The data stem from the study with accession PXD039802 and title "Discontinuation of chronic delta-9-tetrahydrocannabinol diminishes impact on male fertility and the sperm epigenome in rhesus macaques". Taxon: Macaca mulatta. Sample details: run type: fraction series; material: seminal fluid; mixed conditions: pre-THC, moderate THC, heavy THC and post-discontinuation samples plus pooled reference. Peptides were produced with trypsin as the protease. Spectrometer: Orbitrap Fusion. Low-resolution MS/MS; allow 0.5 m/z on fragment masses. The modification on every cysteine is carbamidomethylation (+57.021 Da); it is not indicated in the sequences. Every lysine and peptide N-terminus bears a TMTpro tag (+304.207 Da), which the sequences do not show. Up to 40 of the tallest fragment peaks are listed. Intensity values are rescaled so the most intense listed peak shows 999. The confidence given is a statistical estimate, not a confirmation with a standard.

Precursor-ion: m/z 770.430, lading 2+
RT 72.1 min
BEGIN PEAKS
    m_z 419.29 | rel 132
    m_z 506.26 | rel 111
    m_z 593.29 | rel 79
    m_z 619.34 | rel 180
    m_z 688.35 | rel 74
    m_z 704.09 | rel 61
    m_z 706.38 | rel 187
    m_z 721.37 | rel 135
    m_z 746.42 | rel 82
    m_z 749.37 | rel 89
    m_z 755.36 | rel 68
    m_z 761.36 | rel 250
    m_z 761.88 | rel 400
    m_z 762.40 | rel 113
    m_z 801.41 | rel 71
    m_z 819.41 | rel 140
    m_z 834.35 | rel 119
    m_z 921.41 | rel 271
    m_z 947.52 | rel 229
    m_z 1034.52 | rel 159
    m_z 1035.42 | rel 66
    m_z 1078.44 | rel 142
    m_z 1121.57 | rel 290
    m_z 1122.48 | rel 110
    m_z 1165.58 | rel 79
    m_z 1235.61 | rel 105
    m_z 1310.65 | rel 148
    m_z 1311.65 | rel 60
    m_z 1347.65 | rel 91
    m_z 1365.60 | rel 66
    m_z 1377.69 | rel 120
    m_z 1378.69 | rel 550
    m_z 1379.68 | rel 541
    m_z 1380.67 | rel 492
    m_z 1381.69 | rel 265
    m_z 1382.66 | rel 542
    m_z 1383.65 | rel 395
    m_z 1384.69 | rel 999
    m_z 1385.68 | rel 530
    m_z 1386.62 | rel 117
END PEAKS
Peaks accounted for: 593.29: y5; 721.37: y6 +Q; 834.35: y7 +L; 921.41: y8 +S; 1034.52: y9 +L; 1121.57: y10 +S; 419.29: b1 +N; 506.26: b2 +S; 619.34: b3 +L; 706.38: b4 +S; 819.41: b5 +L; 947.52: b6 +Q; 1078.44: b7 +M; 1165.58: b8 +S; 1365.60: b10 +SL; 688.35: b4-18; 801.41: b5-18; 1235.61: b9-17; 1347.65: b10-18; 761.88: precursor-18^2+; 1035.42: y9 13C; 1122.48: y10 13C
Best candidate: NSLSLQMSSLR
Posterior probability: 99%
Monoisotopic mass: 1538.8411 Da | Intensity explained: 37% | Bond coverage: 9 of 10 | Order not fixed by the main ion series: S9-L10